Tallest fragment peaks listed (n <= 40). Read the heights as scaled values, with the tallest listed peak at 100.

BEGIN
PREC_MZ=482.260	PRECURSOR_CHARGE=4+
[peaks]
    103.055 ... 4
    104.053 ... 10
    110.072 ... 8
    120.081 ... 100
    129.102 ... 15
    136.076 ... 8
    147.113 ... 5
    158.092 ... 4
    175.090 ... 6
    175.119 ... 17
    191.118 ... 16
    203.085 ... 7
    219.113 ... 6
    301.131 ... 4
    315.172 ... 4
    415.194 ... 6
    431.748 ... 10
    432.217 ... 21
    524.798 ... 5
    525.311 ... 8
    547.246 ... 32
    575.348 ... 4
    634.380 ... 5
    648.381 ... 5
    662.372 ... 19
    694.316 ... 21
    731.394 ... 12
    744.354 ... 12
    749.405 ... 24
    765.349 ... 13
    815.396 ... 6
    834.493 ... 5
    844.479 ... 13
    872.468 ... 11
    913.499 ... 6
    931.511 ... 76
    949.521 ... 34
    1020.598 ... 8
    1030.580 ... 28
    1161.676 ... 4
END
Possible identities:
* SARPLHSLSVLAFDQER: 99%
Modified residues: none
Formula: C84H136N26O26
Calculated monoisotopic mass: 1925.0119 Da
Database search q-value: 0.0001
From protein: Coiled-coil and C2 domain-containing protein 1A (CC2D1A, Q6P1N0)
Organism: Homo sapiens
Precursor neutral mass: 1925.011 Da
Order not fixed by the main ion series: S1-R3, P4-L5, Q15-E16
Ion assignments:
110.072	immonium H
120.081	immonium F
158.092	b(3)++
175.119	y(1)
191.118	internal-AF-CO
219.113	internal-AF
415.194	y(3)-NH3
431.748	b(8)++
432.217	y(3)
524.798	b(10)++
525.311	b(5)
547.246	y(4)
634.380	a(6)
662.372	b(6)
694.316	y(5)
731.394	b(7)-H2O
749.405	b(7)
765.349	y(6)
844.479	b(8)-H2O
931.511	b(9)-H2O
949.521	b(9)
1030.580	b(10)-H2O
1161.676	b(11)

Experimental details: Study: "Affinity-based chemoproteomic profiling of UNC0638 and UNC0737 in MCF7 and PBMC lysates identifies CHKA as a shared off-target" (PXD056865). The sample comes from Homo sapiens. Proteolytic enzyme: trypsin. Acquisition instrument: Q Exactive. The peak lists were processed by MaxQuant, which moves fragments of known charge to their 1+ m/z.